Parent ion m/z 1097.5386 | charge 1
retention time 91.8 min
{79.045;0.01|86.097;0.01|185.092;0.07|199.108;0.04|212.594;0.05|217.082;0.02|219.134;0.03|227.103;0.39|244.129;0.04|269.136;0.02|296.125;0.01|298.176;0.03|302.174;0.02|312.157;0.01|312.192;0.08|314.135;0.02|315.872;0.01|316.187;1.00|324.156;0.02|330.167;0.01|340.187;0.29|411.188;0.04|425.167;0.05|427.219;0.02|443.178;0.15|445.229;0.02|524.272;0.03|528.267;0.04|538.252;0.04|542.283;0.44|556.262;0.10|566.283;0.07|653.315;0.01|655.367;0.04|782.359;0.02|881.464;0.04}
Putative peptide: SEPEIPEPSL
How sure: very high, 99%
Mods: none
Elemental formula: C48H76N10O19
Error: +2.3 ppm
Bonds covered: 7 of 9
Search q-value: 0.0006
Protein match: Tastin (TROAP, Q12815)
Position in protein: 529-538
Protein's organism: Homo sapiens
Observed mass: 1096.531 Da
Order taken from the database: S1-E2, S9-L10
Peak identities:
ion	m/z
Imm-L/I	86.10
int(PS)	185.09
int(EP-CO)	199.11
b2	217.08
y2	219.13
int(EP)	227.10
y3-H2O	298.18
b3	314.14
y3	316.19
int(PEP)	324.16
int(PEI)	340.19
int(PEPS)	411.19
y4-H2O	427.22
b4	443.18
y4	445.23
y5-H2O	524.27
a5	528.27
b5-H2O	538.25
y5	542.28
b5	556.26
int(PEIPE)	566.28
b6	653.32
y6	655.37
b7	782.36
y8	881.46

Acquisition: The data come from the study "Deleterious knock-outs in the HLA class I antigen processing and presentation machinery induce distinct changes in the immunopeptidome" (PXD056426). The material is from Homo sapiens. Experimental condition: strain: HAP1; material: cultured cells; extract: HLA class I immunopeptides (W6/32 immunoprecipitation). There was no protease digestion in this experiment. Spectra from Q Exactive HF, fragmentation method HCD.